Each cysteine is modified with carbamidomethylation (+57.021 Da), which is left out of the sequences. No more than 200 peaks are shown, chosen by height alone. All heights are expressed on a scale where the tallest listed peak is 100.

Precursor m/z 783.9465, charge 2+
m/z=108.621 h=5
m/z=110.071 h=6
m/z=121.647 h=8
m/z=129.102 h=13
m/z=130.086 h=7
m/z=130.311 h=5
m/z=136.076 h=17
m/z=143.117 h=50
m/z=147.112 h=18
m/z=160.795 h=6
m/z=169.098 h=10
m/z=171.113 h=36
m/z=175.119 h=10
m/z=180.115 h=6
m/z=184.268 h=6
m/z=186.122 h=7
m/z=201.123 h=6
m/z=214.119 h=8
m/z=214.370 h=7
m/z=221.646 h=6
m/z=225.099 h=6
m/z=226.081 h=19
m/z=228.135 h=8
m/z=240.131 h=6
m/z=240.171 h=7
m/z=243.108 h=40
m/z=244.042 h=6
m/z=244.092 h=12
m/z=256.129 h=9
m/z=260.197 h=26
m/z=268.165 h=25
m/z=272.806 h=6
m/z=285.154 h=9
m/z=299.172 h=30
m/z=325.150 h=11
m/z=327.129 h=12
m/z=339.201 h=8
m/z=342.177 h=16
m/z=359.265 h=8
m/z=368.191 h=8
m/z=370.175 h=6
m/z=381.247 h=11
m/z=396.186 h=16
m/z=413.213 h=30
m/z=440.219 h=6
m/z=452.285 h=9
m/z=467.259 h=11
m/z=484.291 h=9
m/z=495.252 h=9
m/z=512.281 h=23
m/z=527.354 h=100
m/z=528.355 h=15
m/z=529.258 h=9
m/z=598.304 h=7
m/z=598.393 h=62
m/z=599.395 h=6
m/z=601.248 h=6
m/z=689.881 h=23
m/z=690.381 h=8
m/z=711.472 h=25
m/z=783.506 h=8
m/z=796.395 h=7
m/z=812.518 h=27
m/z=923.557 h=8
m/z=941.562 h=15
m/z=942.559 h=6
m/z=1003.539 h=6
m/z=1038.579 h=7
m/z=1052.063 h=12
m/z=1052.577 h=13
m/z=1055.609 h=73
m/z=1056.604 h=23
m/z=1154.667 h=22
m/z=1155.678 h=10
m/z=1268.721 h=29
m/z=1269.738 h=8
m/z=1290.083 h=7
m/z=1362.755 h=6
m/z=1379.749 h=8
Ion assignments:
147.112 y1
260.197 y2
359.265 y3
527.354 y5
598.393 y6
711.472 y7
812.518 y8
941.562 y9
1055.609 y10
1154.667 y11
1268.721 y12
171.113 b2
299.172 b3
413.213 b4
512.281 b5
129.102 y1-H2O
130.086 y1-NH3
923.557 y9-H2O
1038.579 y10-NH3
1379.749 y13-NH3
689.881 y13-H2O^2
396.186 b4-NH3
495.252 b5-NH3
143.117 a2
169.098 internal AP
186.122 internal NV-CO
214.119 internal NV
226.081 internal NE-H2O
228.135 internal VQ
243.108 internal QN
244.092 internal NE
268.165 internal PAV
339.201 internal APAV
342.177 internal VQN
381.247 internal PAVI
528.355 y5 isotope
599.395 y6 isotope
690.381 y13-H2O^2 isotope
942.559 y9 isotope
1056.604 y10 isotope
1155.678 y11 isotope
Possible peptides:
- AVQNVNETIAPAVIK (near certain)
PTMs: none
Mass error: +0.5 ppm
Share of listed intensity explained: 75%
Bonds covered: 12 of 14
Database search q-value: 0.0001

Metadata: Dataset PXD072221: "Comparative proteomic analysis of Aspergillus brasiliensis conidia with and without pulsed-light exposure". Origin (species): Aspergillus brasiliensis CBS 101740. The sample: strain: CBS 101740; material: conidia; treatment: untreated control; dose: 0 J/cm2. Peptides were generated by digestion with trypsin. These spectra were measured on Q Exactive HF.